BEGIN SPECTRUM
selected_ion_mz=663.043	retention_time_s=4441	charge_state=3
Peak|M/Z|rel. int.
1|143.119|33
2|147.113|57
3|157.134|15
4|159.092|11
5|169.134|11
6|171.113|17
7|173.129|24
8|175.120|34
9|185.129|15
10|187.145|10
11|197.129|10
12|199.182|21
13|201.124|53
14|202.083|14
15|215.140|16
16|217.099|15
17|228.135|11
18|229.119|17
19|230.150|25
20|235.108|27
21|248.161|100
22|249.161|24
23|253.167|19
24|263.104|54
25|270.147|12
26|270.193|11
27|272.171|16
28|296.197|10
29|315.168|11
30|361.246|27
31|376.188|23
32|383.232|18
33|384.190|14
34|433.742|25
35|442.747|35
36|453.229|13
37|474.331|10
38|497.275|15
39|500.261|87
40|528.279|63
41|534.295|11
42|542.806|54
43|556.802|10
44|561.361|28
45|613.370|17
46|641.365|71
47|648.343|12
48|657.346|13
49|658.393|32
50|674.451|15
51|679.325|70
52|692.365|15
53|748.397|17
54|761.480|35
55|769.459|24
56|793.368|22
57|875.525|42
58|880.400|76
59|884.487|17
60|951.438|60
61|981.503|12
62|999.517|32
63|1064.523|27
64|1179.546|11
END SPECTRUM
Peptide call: LREELKDDINSLSLITK
Confidence: 99%
Next best: n/a
Modified residues: none
Theoretical neutral mass: 1986.0997 Da
Explained intensity: 55%
Bond coverage: 14 of 16
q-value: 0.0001
Peaks accounted for: 147.113 -> y1 +K | 248.161 -> y2 +T | 361.246 -> y3 +I | 474.331 -> y4 +L | 561.361 -> y5 +S | 674.451 -> y6 +L | 761.480 -> y7 +S | 875.525 -> y8 +N | 270.193 -> b2 +LR | 528.279 -> b4 +EE | 641.365 -> b5 +L | 769.459 -> b6 +K | 884.487 -> b7 +D | 442.747 -> b7 2+ | 999.517 -> b8 +D | 500.261 -> b8 2+ | 556.802 -> b9 2+ +I | 657.346 -> b11 2+ +NS | 230.150 -> y2-H2O | 253.167 -> b2-NH3 | 433.742 -> b7-H2O 2+ | 981.503 -> b8-H2O | 748.397 -> b13-H2O 2+ | 613.370 -> a5 | 173.129 -> internal-SL-CO | 187.145 -> internal-IT-CO | 197.129 -> internal-IT-H2O | 201.124 -> internal-SL | 202.083 -> internal-NS | 215.140 -> internal-IT | 228.135 -> internal-IN | 229.119 -> internal-DI | 315.168 -> internal-INS
Probably mixed in: FDLASNPEFMR (2+), giving 175.120 -> y1 | 263.104 -> b2 | 376.188 -> b3 | 453.229 -> y3 | 679.325 -> y5 | 793.368 -> y6 | 880.400 -> y7 | 951.438 -> y8 | 1064.523 -> y9 | 1179.546 -> y10

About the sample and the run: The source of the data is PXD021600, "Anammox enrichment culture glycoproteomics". Species in the dataset: Candidatus Kuenenia stuttgartensis and Candidatus Brocadia sapporoensis. Sample details: material: enrichment culture biomass. Proteins were subjected to digestion with trypsin. MS instrument: Q Exactive | fragmentation: HCD.